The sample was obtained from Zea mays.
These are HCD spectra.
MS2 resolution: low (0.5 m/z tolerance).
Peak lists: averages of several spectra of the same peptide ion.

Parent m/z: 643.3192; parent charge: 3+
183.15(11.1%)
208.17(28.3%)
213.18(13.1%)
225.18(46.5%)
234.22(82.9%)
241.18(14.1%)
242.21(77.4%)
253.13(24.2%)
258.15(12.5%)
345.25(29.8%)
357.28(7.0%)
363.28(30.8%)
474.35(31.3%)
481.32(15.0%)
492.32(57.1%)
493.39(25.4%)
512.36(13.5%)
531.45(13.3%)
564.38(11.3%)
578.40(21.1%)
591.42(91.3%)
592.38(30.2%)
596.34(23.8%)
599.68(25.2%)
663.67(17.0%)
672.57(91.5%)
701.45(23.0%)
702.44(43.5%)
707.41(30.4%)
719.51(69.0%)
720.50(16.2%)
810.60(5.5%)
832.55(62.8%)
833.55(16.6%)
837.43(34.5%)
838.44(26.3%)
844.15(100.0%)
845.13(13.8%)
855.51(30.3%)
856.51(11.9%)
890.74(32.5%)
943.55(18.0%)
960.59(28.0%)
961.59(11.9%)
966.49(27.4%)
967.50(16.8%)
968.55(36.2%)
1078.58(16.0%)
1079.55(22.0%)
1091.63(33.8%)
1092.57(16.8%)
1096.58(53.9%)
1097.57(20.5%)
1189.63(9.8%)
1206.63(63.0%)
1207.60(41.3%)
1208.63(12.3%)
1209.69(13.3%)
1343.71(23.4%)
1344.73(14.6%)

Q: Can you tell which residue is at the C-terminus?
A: K (lysine).

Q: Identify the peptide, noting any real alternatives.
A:
* LQETLHDMQLQVEESK 99%

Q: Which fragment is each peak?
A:
- b2-NH3, 225.18
- y2, 234.22
- b2, 242.21
- y3-H2O, 345.25
- y3, 363.28
- y4-H2O, 474.35
- y4, 492.32
- y4 isotope, 493.39
- y5, 591.42
- y5 isotope, 592.38
- b10-H2O(2+), 596.34
- y11(2+), 672.57
- y6-H2O, 701.45
- y6-NH3, 702.44
- y6, 719.51
- y6 isotope, 720.50
- y7, 832.55
- y7 isotope, 833.55
- b7, 837.43
- y14(2+), 844.15
- y8-NH3, 943.55
- y8, 960.59
- y8 isotope, 961.59
- b8, 968.55
- b9-H2O, 1078.58
- b9-NH3, 1079.55
- y9, 1091.63
- y9 isotope, 1092.57
- b9, 1096.58
- b9 isotope, 1097.57
- y10-NH3, 1189.63
- y10, 1206.63
- y10 isotope, 1207.60
- b10, 1209.69
- y11, 1343.71
- y11 isotope, 1344.73

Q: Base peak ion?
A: What appears at m/z 844.15 is y14(2+), namely the last 14 residues (ETLHDMQLQVEESK), charge 2+.

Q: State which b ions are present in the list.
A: b2, b7, b8, b9 and b10.